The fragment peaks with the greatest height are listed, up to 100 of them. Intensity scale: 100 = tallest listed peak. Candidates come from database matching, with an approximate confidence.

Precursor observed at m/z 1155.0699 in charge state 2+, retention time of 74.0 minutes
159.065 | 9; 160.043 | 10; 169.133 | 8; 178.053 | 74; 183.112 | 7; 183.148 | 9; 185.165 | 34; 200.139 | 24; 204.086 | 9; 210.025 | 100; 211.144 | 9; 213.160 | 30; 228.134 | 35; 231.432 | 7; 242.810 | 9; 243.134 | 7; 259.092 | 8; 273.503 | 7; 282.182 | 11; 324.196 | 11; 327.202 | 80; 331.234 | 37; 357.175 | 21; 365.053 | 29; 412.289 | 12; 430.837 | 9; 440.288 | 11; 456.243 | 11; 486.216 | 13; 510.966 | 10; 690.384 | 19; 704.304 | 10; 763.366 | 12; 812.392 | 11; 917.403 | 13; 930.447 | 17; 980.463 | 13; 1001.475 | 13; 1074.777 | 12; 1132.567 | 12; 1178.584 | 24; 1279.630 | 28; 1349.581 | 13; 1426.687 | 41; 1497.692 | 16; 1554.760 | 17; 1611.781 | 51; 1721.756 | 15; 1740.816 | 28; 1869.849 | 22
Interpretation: VLNLEEGGAFTNSSAEDMLKAL
Reliability: confident
Mods: none | Elemental formula: C99H161N25O36S | Calculated monoisotopic mass: 2308.1257 Da | Precursor error: -0.2 ppm | Explained intensity: 51% | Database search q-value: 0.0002 | Protein's organism: Arabidopsis thaliana | Measured neutral mass: 2308.125 Da | Order not fixed by the main ion series: V1-L2, G8-A9, N12-E16, D17-L19, K20-L22
Identified fragments: {"185.165": "a2", "200.139": "int(KA)", "213.160": "b2", "228.134": "int(LN)", "243.134": "int(LE)", "259.092": "int(EE)", "327.202": "b3", "331.234": "y3", "357.175": "int(NLE)", "412.289": "a4", "440.288": "b4", "690.384": "y6", "1178.584": "y11", "1279.630": "y12", "1426.687": "y13", "1554.760": "y15", "1611.781": "y16", "1740.816": "y17", "1869.849": "y18"}

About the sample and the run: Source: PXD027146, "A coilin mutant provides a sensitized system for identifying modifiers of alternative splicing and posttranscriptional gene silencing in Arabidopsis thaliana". The origin of the sample is Arabidopsis thaliana. Conditions of this sample: strain: Col-0; material: seedlings; time: 2 weeks old. The digest was prepared with trypsin. How were the spectra acquired? On Q Exactive, using HCD.